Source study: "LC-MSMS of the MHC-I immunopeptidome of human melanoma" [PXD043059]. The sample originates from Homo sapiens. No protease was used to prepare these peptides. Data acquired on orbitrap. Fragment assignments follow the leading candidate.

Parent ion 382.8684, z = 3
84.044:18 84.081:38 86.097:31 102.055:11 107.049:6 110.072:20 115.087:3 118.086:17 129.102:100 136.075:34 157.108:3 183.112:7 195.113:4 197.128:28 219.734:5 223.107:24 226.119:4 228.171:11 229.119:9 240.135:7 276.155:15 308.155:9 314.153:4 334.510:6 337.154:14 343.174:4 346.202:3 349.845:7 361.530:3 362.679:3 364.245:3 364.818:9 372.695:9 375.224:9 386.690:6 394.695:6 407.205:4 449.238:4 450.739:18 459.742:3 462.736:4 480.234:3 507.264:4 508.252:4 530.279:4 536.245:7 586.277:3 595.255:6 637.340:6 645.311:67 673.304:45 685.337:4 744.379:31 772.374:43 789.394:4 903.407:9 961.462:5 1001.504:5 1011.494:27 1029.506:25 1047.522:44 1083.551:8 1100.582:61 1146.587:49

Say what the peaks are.
118.09 is y1 +V; 375.22 is y3 +KE; 530.28 is y8++; 407.21 is b3 +SYR; 536.25 is b4 +E; 673.30 is b5 +H; 337.15 is b5++; 772.37 is b6 +V; 386.69 is b6++; 450.74 is b7++ +K; 1029.51 is b8 +E; 229.12 is y2-H2O; 1011.49 is b8-H2O; 223.11 is a2; 508.25 is a4; 645.31 is a5; 744.38 is a6; 1146.59 is precursor; 586.28 is YREH internal; 84.04 is immonium E-H2O; 84.08 is immonium K-NH3; 102.06 is immonium E; 110.07 is immonium H; 136.08 is immonium Y

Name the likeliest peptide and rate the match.
1. SYREHVKEV (secure, 99%)

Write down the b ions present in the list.
b3, b4, b5, b6, b7 and b8.

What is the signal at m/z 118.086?
The annotation at m/z 118.086 is y1, which stands for the last residue (V), charge 1+.